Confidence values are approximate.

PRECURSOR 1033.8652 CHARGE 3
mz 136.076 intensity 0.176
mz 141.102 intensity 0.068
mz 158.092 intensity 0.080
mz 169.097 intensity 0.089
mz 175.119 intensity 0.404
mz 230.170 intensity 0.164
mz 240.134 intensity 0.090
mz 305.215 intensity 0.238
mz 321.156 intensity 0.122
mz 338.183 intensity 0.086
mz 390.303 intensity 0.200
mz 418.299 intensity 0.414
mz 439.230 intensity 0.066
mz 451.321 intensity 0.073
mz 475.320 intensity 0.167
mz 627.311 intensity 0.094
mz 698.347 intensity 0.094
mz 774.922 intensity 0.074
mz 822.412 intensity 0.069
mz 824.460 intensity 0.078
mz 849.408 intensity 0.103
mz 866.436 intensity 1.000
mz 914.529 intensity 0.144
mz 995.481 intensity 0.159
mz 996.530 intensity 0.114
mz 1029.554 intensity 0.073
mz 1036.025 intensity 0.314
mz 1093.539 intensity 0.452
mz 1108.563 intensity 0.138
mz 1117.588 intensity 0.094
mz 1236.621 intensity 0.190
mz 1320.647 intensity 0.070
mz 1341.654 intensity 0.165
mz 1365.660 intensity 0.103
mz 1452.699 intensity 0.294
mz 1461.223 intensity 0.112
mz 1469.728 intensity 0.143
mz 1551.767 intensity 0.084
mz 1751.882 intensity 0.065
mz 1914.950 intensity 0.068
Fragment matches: 175.119 -> y1 +R | 338.183 -> y2 +Y | 439.230 -> y3 +T | 627.311 -> y5 +TS | 698.347 -> y6 +A | 866.436 -> y8 +PA | 995.481 -> y9 +E | 1108.563 -> y10 +L | 1236.621 -> y11 +Q | 1365.660 -> y12 +E | 1452.699 -> y13 +S | 1551.767 -> y14 +V | 1751.882 -> y16 +SL | 1914.950 -> y17 +Y | 1036.025 -> y18^2 +R | 1093.539 -> y19^2 +D | 1341.654 -> y25^2 | 418.299 -> b1 +(tmtpro)-L | 475.320 -> b2 +G | 914.529 -> b7 | 1029.554 -> b8 +D | 774.922 -> b12^2 | 824.460 -> b13^2 +V | 996.530 -> b16^2 +SEQ | 1117.588 -> b18^2 +LE | 158.092 -> y1-17 | 321.156 -> y2-17 | 849.408 -> y8-17 | 390.303 -> a1 | 141.102 -> internal PA-28 | 169.097 -> internal PA | 240.134 -> internal PAA | 136.076 -> imm(Y) | 305.215 -> cleaved tag
Best hit: (tmtpro)-LGPGGLDDRYSLVSEQLEPAATSTYR
Match probability: 0.99
Formula: C129[13C]7H216N34[15N]2O46
Species: Homo sapiens
Neutral mass: 3098.574 Da
Stretches of unproven order: P3-D7, S11-L12, P19-A20, T22-S23

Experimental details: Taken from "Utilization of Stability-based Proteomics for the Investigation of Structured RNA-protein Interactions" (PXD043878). The analysed material came from Homo sapiens. Experimental condition: strain: LNCaP; material: nuclear lysate. Protease: trypsin. MS instrument: Orbitrap Exploris 480 | fragmentation: HCD.